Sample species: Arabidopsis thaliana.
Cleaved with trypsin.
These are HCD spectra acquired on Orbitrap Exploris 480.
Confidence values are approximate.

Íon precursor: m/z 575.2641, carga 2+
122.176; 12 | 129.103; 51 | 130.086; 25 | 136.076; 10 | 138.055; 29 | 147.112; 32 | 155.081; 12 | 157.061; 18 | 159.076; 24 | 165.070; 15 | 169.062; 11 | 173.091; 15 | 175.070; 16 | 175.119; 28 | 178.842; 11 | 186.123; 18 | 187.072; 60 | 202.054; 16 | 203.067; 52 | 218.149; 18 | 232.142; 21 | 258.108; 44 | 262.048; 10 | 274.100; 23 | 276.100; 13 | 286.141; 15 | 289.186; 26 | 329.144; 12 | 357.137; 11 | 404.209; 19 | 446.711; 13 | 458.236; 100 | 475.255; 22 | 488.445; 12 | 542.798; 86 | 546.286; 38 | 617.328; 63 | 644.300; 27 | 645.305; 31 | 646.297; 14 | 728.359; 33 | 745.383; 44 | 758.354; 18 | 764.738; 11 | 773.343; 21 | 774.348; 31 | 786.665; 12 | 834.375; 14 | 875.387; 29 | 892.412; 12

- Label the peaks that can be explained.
  y1 +K at 147.112, y2 +A at 218.149, y3 +A at 289.186, y4 +D at 404.209, y5 +A at 475.255, y6 +A at 546.286, y7 +A at 617.328, y8 +Q at 745.383, y9 +M(+15.99) at 892.412, y9(2+) at 446.711, b2 +GE at 187.072, b3 +A at 258.108, y1-H2O at 129.103, y1-NH3 at 130.086, y8-NH3 at 728.359, y9-NH3 at 875.387, b2-H2O at 169.062, a2 at 159.076, int AAAD at 329.144

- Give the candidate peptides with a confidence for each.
  GEAM(+15.99)QAAADAAK (firm, 99%)
Further peaks fit a co-eluting peptide: SDATEADPEGR (2+), giving y1 at 175.119, b2 at 203.067, y2 at 232.142, b3 at 274.100, y4 at 458.236, y6 at 644.300, y7 at 773.343